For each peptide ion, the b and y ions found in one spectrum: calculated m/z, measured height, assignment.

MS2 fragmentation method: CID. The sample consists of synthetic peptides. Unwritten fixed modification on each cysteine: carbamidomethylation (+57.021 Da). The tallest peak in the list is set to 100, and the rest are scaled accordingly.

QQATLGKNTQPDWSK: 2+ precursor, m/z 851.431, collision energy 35
632.304 100.0 y5
1160.569 54.2 y10
420.224 46.3 y3
975.453 33.1 y8
1070.559 32.1 b10
723.373 26.4 y13²⁺
1282.639 20.2 b12
778.379 16.4 b14²⁺
1273.654 14.3 y11
1445.738 13.6 y13
787.402 12.8 y14²⁺
1374.701 11.2 y12
1103.548 11.1 y9
760.362 10.4 y6
861.410 9.4 y7
687.854 8.9 y12²⁺
942.500 5.2 b9
421.230 5.1 b8²⁺
535.251 4.9 y4
1468.718 4.7 b13
637.330 4.5 y11²⁺
727.410 4.1 b7
542.293 3.2 b5
580.788 3.2 y10²⁺
599.315 2.7 b6
1167.612 2.6 b11
328.162 2.2 b3
734.863 1.8 b13²⁺
431.209 1.5 y7²⁺
1555.750 1.4 b14
471.754 1.1 b9²⁺
429.209 1.1 b4
364.208 1.0 b7²⁺
257.124 1.0 b2
641.823 1.0 b12²⁺
552.278 0.9 y9²⁺
488.230 0.6 y8²⁺
584.309 0.5 b11²⁺
1573.797 0.3 y14

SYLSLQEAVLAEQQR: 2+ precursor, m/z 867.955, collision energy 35
631.316 100.0 y5
744.400 92.6 y6
560.279 82.2 y4
1104.594 47.8 b10
1175.631 45.9 b11
991.509 43.1 b9
843.468 33.1 y7
431.236 30.3 y3
1304.673 25.7 b12
1171.607 24.9 y10
914.505 24.0 y8
1043.548 23.5 y9
892.441 13.4 b8
821.404 11.9 b7
742.907 11.4 y13²⁺
1371.723 9.3 y12
1432.732 7.4 b13
1560.790 6.2 b14
1284.691 5.9 y11
692.361 5.5 b6
564.303 3.8 b5
303.178 2.9 y2
364.187 2.5 b3
451.219 2.2 b4
686.365 1.9 y12²⁺
824.439 1.1 y14²⁺
586.307 1.0 y10²⁺
642.849 0.9 y11²⁺
251.103 0.5 b2
1484.807 0.4 y13

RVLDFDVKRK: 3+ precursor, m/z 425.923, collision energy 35
396.740 100.0 y6²⁺
265.692 67.6 y4²⁺
484.288 66.2 b4
746.383 35.8 b6
431.309 9.5 y3
303.214 7.9 y2
530.377 6.1 y4
631.356 3.1 b5
323.206 2.9 y5²⁺
645.404 2.5 y5
565.327 2.2 b9²⁺
369.261 1.6 b3
560.330 1.2 y9²⁺
216.158 1.1 y3²⁺
845.452 1.0 b7
147.113 0.6 y1
510.795 0.6 y8²⁺
973.547 0.5 b8
373.695 0.4 b6²⁺
454.253 0.3 y7²⁺
185.134 0.3 b3²⁺
792.473 0.2 y6
242.648 0.2 b4²⁺
907.500 0.2 y7
487.277 0.1 b8²⁺
316.182 0.1 b5²⁺
1020.584 0.1 y8
152.111 0.1 y2²⁺
1119.652 0.1 y9
1129.648 0.1 b9
423.229 0.1 b7²⁺

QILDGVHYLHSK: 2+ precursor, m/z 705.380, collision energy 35
470.754 100.0 y8²⁺
520.282 84.3 b9²⁺
940.500 82.9 y8
784.410 69.9 y6
647.351 58.6 y5
1168.611 47.9 y10
1055.527 47.1 y9
632.328 41.8 b11²⁺
584.809 41.6 y10²⁺
641.351 30.3 y11²⁺
371.204 22.7 y3
484.288 21.1 y4
1039.557 18.1 b9
1176.616 17.2 b10
234.145 14.9 y2
626.351 13.1 b6
763.410 12.4 b7
528.267 12.3 y9²⁺
242.150 11.7 b2
926.473 10.9 b8
883.478 9.6 y7
392.709 9.1 y6²⁺
588.812 7.4 b10²⁺
355.234 7.2 b3
1263.648 5.2 b11
527.282 4.5 b5
442.243 3.7 y7²⁺
1281.695 0.4 y11

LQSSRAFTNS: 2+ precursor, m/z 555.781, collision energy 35
869.411 100.0 y8
503.259 53.1 b9²⁺
790.421 47.6 b7
242.150 37.9 b2
891.468 29.2 b8
321.140 17.5 y3
643.352 14.1 b6
782.379 11.3 y7
468.209 10.8 y4
220.093 9.2 y2
572.315 8.8 b5
499.239 8.4 y9²⁺
539.246 7.8 y5
329.182 6.1 b3
695.347 3.6 y6
322.180 2.9 b6²⁺
416.214 1.2 b4
435.209 1.0 y8²⁺
395.714 0.9 b7²⁺
1005.511 0.8 b9
997.470 0.8 y9
348.177 0.1 y6²⁺

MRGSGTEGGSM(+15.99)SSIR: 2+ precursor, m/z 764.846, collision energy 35
719.314 100.0 b7
810.377 58.6 y8
1241.489 42.9 b13
1241.543 42.9 y13
288.149 19.6 b2
288.203 19.6 y2
1354.573 18.5 b14
462.267 13.3 y4
1097.489 11.2 y11
939.420 11.1 y9
470.214 9.1 y9²⁺
375.235 7.1 y3
609.302 6.8 y5
699.326 6.7 y14²⁺
920.389 6.0 b10
753.356 6.0 y7
696.334 5.8 y6
1154.457 5.7 b12
1184.521 5.3 y12
1067.424 5.3 b11
590.271 5.3 b6
776.336 4.8 b8
1040.468 4.7 y10
489.224 3.8 b5
592.764 3.1 y12²⁺
534.216 2.9 b11²⁺
833.357 2.2 b9
432.202 2.1 b4
345.170 1.4 b3
417.182 0.8 b9²⁺
549.248 0.8 y11²⁺
1397.644 0.3 y14

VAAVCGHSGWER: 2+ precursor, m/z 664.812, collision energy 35
988.405 100.0 y8
579.759 94.2 y10²⁺
828.375 70.5 y7
615.278 51.7 y11²⁺
544.241 49.1 y9²⁺
634.294 46.3 y5
494.706 27.2 y8²⁺
771.353 24.2 y6
695.329 21.6 b7
547.262 21.0 y4
242.150 20.4 b3
1154.505 17.2 b11
782.361 14.7 b8
1158.511 12.1 y10
1087.474 10.7 y9
341.218 7.6 b4
490.241 7.3 y3
501.249 6.4 b5
304.162 6.3 y2
558.270 6.2 b6
1025.462 5.8 b10
386.180 5.4 y6²⁺
839.383 5.4 b9
513.235 2.5 b10²⁺
414.691 2.3 y7²⁺
420.195 1.7 b9²⁺
1229.548 0.4 y11
348.168 0.1 b7²⁺

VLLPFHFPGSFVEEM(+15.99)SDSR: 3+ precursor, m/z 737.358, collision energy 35
942.915 100.0 y16²⁺
999.457 49.2 y17²⁺
869.331 46.8 y7
671.371 33.7 b12²⁺
621.837 22.9 b11²⁺
974.961 14.6 b17²⁺
873.932 14.4 b15²⁺
611.245 13.8 y5
800.414 12.6 b14²⁺
464.210 12.2 y4
968.399 10.9 y8
262.151 10.8 y2
326.244 9.2 b3
917.448 8.4 b16²⁺
1242.667 6.1 b11
630.264 5.0 y11²⁺
678.790 4.8 y12²⁺
558.237 4.4 y9²⁺
854.492 4.1 b7
484.703 4.1 y8²⁺
377.178 3.9 y3
1341.735 3.7 b12
435.169 3.3 y7²⁺
213.160 3.3 b2
1095.599 3.0 b10
1018.477 2.9 b18²⁺
707.424 2.6 b6
1055.999 2.6 y18²⁺
548.303 2.5 b10²⁺
752.325 2.1 y13²⁺
1115.467 1.7 y9
601.753 1.5 y10²⁺
1470.778 1.2 b13
1008.567 1.1 b9
370.648 1.0 y6²⁺
570.365 0.8 b5
951.545 0.7 b8
1259.521 0.7 y11
1356.574 0.6 y12
894.388 0.6 y15²⁺
820.854 0.6 y14²⁺
354.216 0.3 b6²⁺
306.126 0.3 y5²⁺
423.297 0.2 b4
740.288 0.2 y6
1202.499 0.2 y10
1599.821 0.1 b14
1503.642 0.1 y13

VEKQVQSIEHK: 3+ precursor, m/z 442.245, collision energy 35
613.330 100.0 y5
548.809 62.0 y9²⁺
420.732 20.1 y7²⁺
413.214 15.9 y3
229.118 13.5 b2
356.703 12.3 b6²⁺
357.213 12.3 b3
526.298 9.3 y4
485.272 7.3 b4
484.762 7.3 y8²⁺
589.812 7.2 b10²⁺
584.340 5.6 b5
284.172 5.5 y2
400.219 5.3 b7²⁺
307.169 4.8 y5²⁺
456.761 4.4 b8²⁺
292.674 4.3 b5²⁺
371.198 4.0 y6²⁺
741.389 2.4 y6
712.399 2.2 b6
147.113 1.9 y1
799.431 1.6 b7
968.516 1.5 y8
840.457 1.3 y7
263.653 1.3 y4²⁺
521.282 1.1 b9²⁺
1041.557 0.7 b9
243.140 0.7 b4²⁺
179.110 0.3 b3²⁺
912.515 0.2 b8
207.111 0.1 y3²⁺

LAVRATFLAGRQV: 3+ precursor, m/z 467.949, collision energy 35
459.267 100.0 y4
436.771 49.3 b8²⁺
530.305 39.3 y5
440.298 28.2 b4
642.880 18.8 b12²⁺
395.732 16.2 y7²⁺
609.359 16.2 y11²⁺
446.256 13.9 y8²⁺
643.389 13.5 y6
759.451 13.3 b7
265.656 12.9 y5²⁺
322.198 10.9 y6²⁺
872.535 6.7 b8
185.128 6.2 b2
380.229 5.9 b7²⁺
402.246 5.3 y3
612.383 4.2 b6
578.851 4.0 b11²⁺
511.335 2.7 b5
481.775 2.5 y9²⁺
284.197 2.4 b3
306.695 2.1 b6²⁺
790.457 1.8 y7
256.171 1.7 b5²⁺
500.801 1.6 b10²⁺
246.145 1.6 y2
230.137 0.7 y4²⁺
891.505 0.4 y8
943.572 0.3 b9
1156.695 0.1 b11

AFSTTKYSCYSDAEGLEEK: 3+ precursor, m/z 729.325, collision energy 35
575.304 100.0 y5
891.388 96.9 b16²⁺
890.391 96.6 y15²⁺
890.410 96.6 y8
650.772 84.6 y11²⁺
694.288 79.3 y12²⁺
706.295 78.4 b12²⁺
704.346 73.0 y6
977.442 69.9 y9
806.335 62.8 b14²⁺
775.383 60.6 y7
775.819 60.6 y13²⁺
405.198 38.1 y3
636.335 32.8 b6
570.756 27.2 y10²⁺
648.782 23.3 b11²⁺
605.266 22.7 b10²⁺
1140.505 21.0 y10
1046.461 18.9 b9
955.909 17.2 b17²⁺
886.430 14.2 b8
518.282 13.7 y4
219.113 12.7 b2
799.398 12.2 b7
276.155 11.8 y2
400.203 11.1 b7²⁺
940.915 10.9 y16²⁺
489.225 10.2 y9²⁺
839.867 10.0 y14²⁺
1209.525 9.8 b10
523.734 9.0 b9²⁺
388.195 8.6 y7²⁺
508.240 8.0 b5
407.193 7.1 b4
306.145 6.9 b3
834.846 5.8 b15²⁺
741.814 5.7 b13²⁺
288.155 4.9 y5²⁺
1057.965 2.7 y18²⁺
352.677 2.0 y6²⁺
1300.536 1.8 y11
1296.557 1.3 b11
1482.621 1.0 b13
1411.583 0.3 b12
1387.568 0.3 y12
1611.663 0.2 b14

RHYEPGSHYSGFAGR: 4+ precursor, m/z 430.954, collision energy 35
568.268 100.0 y11²⁺
293.640 74.0 b4²⁺
294.167 74.0 b2
379.181 59.3 y11³⁺
379.185 59.3 y7²⁺
422.195 21.0 y12³⁺
586.273 15.3 b4
594.299 11.6 y6
507.267 9.6 y5
405.516 9.2 b10³⁺
482.723 8.4 b8²⁺
457.231 7.0 b3
519.741 6.6 y10²⁺
229.119 6.6 b3²⁺
376.505 5.7 b9³⁺
424.523 4.7 b11³⁺
414.193 3.9 b7²⁺
303.178 3.8 y3
322.151 3.8 b8³⁺
757.363 3.0 y7
342.167 2.8 b5²⁺
491.230 2.7 y9²⁺
370.677 2.5 b6²⁺
450.246 2.4 y4
636.281 2.2 b11²⁺
476.549 2.1 y13³⁺
232.140 1.8 y2
497.225 1.7 b13³⁺
516.232 1.6 b14³⁺
632.789 1.6 y12²⁺
147.587 1.4 b2²⁺
714.321 1.3 y13²⁺
175.119 1.3 y1
564.255 1.3 b9²⁺
276.465 1.2 b7³⁺
447.714 1.1 y8²⁺
827.379 0.8 b7
346.830 0.7 y10³⁺
709.815 0.7 b12²⁺
522.236 0.7 y14³⁺
225.627 0.7 y4²⁺
247.454 0.6 b6³⁺
297.653 0.5 y6²⁺
683.326 0.4 b5
740.347 0.4 b6
298.812 0.3 y8³⁺
254.137 0.3 y5²⁺
228.447 0.3 b5³⁺
745.334 0.2 b13²⁺
152.092 0.1 y3²⁺
894.422 0.1 y8
964.438 0.1 b8
1038.475 0.1 y10
196.096 0.1 b4³⁺
981.454 0.1 y9

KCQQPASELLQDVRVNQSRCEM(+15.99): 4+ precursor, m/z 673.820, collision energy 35
769.346 100.0 y12²⁺
642.303 75.5 b5
642.324 75.5 b11²⁺
825.888 71.9 y13²⁺
826.318 71.9 y6
521.753 42.1 b9²⁺
578.295 39.8 b10²⁺
843.076 39.7 b21³⁺
705.317 38.4 y11²⁺
665.674 36.2 b17³⁺
647.803 28.9 y10²⁺
855.393 24.7 y21³⁺
990.467 23.9 y16²⁺
545.250 20.3 b4
882.430 19.9 y14²⁺
551.951 15.8 b14³⁺
598.269 15.5 y9²⁺
513.233 14.8 y12³⁺
611.228 14.5 y4
716.677 12.5 y18³⁺
550.928 12.5 y13³⁺
800.062 12.5 b20³⁺
800.372 12.5 b7
699.838 10.5 b12²⁺
946.951 10.3 y15²⁺
622.988 9.8 b16³⁺
698.260 9.2 y5
465.211 8.2 b8²⁺
713.340 7.9 b6
1042.499 7.6 b9
357.174 7.4 b6²⁺
929.415 6.2 b8
588.622 6.1 y14³⁺
746.718 5.5 b19³⁺
520.218 5.2 y8²⁺
470.547 5.2 y11³⁺
470.684 5.2 y7²⁺
417.191 5.1 b3
321.655 4.9 b5²⁺
694.685 3.9 b18³⁺
802.050 3.9 y20³⁺
749.372 3.6 b13²⁺
940.361 3.3 y7
1155.583 3.3 b10
349.633 2.7 y5²⁺
1039.430 2.7 y8
455.126 2.5 y3
933.978 2.3 b16²⁺
759.363 1.2 y19³⁺
413.663 1.2 y6²⁺
289.133 1.1 b2
1199.589 1.1 b20²⁺
273.129 1.1 b4²⁺
295.096 1.0 y2
399.182 1.0 y9³⁺
432.205 0.9 y10³⁺
306.117 0.9 y4²⁺
1074.512 0.7 y18²⁺
1138.542 0.6 y19²⁺
1119.574 0.6 b19²⁺
209.099 0.4 b3²⁺
1264.111 0.2 b21²⁺

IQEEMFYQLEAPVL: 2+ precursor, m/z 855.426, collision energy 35
1382.630 100.0 b11
932.509 98.5 y8
778.344 94.3 b6
1069.466 85.8 b8
1311.593 69.9 b10
641.387 65.2 y6
769.445 63.6 y7
941.407 59.6 b7
328.223 53.3 y3
1182.550 44.4 b9
399.260 41.6 y4
1079.577 25.7 y9
631.276 20.6 b5
528.303 18.0 y5
1468.703 10.1 y12
1210.618 9.5 y10
500.235 6.2 b4
371.193 4.3 b3
1339.660 3.6 y11
1578.751 0.8 b13
1479.682 0.7 b12
242.150 0.3 b2
1596.761 0.1 y13